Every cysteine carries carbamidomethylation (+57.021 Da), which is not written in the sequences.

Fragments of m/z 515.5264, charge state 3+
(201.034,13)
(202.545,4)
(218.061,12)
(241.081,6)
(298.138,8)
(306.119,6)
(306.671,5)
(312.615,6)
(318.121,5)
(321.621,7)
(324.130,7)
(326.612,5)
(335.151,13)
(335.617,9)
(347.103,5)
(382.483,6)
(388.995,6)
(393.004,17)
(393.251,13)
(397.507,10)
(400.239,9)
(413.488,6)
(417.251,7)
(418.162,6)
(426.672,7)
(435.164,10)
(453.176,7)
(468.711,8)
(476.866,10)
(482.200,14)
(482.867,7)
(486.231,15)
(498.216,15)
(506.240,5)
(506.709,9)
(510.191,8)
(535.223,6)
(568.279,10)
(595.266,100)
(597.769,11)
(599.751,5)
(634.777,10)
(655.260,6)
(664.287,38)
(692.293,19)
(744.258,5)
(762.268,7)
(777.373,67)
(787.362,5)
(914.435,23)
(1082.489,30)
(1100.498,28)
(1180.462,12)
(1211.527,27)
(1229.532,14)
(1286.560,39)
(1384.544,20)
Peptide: CGEEGHLS(ph)PYCR
Confidence: very strong
Formula: C59H90N19O24PS2 | Precursor mass error: -0.7 ppm | Explained intensity: 63% | Bonds covered: 10 of 11 | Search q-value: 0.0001 | Precursor neutral mass: 1543.557 Da | Order taken from the database: C11-R12
Peak identities:
218.061	b2
298.138	y4^2
306.119	internal EGH-H2O
318.121	y2-NH3
324.130	internal EGH
326.612	b6-H2O^2
335.151	y2
335.617	b6^2
347.103	b3
426.672	b8-H3PO4^2
453.176	internal EEGH
482.867	p-H3PO4^3
486.231	y8-H3PO4^2
498.216	y3
506.709	y7^2
535.223	y8^2
595.266	y4
655.260	y10-H2O^2
664.287	y5-H3PO4
744.258	y5-H2O
762.268	y5
777.373	y6-H3PO4
914.435	y7-H3PO4
1100.498	y9-H3PO4
1180.462	y9-H2O
1229.532	y10-H3PO4
1286.560	y11-H3PO4
1384.544	y11

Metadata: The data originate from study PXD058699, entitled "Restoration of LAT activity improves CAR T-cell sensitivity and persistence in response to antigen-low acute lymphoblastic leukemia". The biological material was derived from Homo sapiens. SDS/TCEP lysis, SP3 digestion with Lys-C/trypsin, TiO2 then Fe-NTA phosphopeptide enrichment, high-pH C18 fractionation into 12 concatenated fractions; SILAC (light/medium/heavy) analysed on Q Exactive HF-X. The digesting enzyme was trypsin. Instrument = Q Exactive HF-X. Fragment peaks have been charge-reduced to 1+ wherever their charge could be determined.